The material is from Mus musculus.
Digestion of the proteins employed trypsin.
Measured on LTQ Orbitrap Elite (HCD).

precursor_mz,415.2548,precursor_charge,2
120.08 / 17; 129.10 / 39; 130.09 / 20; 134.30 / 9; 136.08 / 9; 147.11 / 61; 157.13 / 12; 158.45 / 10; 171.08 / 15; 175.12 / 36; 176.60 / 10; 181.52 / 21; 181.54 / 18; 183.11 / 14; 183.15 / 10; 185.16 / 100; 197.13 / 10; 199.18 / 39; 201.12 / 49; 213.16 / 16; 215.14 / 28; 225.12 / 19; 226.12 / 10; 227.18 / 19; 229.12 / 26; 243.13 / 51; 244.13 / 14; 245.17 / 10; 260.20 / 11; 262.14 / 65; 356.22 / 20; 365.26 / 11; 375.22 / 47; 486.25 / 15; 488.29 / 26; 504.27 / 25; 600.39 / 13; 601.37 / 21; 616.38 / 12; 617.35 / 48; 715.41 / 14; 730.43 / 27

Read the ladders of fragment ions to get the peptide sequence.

For the precursor at m/z 415.2548 in charge state 2+, the neutral mass is 828.495 Da.

y ladder, read from the C-terminal end, beginning with water plus a proton (19.018):
y1 147.11: +128.09 = K
y2 262.14: +115.03 = D
y3 375.22: +113.08 = L/I
y4 504.27: +129.05 = E
y5 617.35: +113.08 = L/I
y6 730.43: +113.08 = L/I
MH+ - last y ion: 99.07 = V

It matches VLIELDK, which is 828.496 Da by calculation. The masses do not tell L from I, so that choice is not read from the ladders.

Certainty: 99%
Assignments: 185.16: a2 | 262.14: y2 | 147.11: y1 | 243.13: IE internal | 201.12: LD-28 internal | 617.35: y5 | 375.22: y3 | 129.10: y1-18 | 199.18: LI-28 internal | 215.14: IE-28 internal | 730.43: y6 | 229.12: LD internal | 504.27: y4 | 130.09: y1-17 | 356.22: LIE internal | 225.12: IE-18 internal | 227.18: LI internal | 213.16: b2 | 486.25: y4-18 | 244.13: y2-18